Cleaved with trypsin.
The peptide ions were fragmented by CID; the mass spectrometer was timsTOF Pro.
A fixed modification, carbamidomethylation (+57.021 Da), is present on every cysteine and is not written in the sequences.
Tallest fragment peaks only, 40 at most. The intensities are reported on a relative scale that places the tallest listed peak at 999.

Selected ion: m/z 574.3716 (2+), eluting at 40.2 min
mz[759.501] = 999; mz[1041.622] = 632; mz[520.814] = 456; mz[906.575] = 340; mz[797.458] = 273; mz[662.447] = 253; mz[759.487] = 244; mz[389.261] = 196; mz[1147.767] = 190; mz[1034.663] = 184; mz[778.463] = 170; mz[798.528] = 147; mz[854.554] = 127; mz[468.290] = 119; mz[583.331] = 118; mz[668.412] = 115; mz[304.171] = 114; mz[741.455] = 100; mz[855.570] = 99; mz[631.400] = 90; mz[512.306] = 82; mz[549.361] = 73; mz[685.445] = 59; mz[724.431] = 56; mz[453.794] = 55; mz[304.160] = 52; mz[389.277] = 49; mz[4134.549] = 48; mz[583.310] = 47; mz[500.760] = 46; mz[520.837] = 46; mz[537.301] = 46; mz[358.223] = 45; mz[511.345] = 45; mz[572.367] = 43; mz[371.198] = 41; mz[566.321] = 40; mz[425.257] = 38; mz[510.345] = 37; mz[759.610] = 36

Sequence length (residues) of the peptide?
It has 9 residues.

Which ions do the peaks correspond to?
549.361 (y4); 662.447 (y5); 759.501 (y6); 906.575 (y7); 453.794 (y7^2); 1034.663 (y8); 389.261 (b3)

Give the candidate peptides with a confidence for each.
IKFPLVFRK - near certain, 99%

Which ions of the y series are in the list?
y4, y5, y6, y7 and y8.

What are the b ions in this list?
b3.

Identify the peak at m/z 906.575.
Peak m/z 906.575 -> y7: the last 7 residues (FPLVFRK), charge 1+.

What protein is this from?
Large ribosomal subunit protein eL20y (RPL18AB, P51418), residues 149 to 157; it is shared, with other genes numbering 8.